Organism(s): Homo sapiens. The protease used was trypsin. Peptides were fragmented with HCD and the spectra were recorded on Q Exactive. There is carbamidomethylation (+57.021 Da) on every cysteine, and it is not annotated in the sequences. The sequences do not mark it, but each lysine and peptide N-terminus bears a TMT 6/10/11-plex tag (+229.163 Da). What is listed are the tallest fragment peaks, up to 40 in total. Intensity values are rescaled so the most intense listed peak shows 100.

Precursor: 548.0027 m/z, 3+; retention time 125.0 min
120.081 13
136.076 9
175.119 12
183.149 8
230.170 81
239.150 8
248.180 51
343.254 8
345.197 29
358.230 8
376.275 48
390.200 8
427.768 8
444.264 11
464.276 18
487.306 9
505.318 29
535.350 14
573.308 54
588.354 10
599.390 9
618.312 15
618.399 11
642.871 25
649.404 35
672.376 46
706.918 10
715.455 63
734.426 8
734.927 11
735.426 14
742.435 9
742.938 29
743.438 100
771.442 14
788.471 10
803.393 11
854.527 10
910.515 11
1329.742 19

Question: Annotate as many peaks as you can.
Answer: 230.170 cleaved tag, 715.455 y4, 573.308 b3, 376.275 y1, 672.376 b4, 649.404 y9(2+), 345.197 b1, 505.318 y2, 464.276 b6(2+), 771.442 b5, 535.350 y7(2+), 618.399 y3, 444.264 b2, 910.515 b6-17, 854.527 y5-17, 487.306 y2-18, 427.768 y5-17(2+), 358.230 y4(2+)

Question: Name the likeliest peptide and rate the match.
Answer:
1) DVEVVRPLEK (prob. 0.99)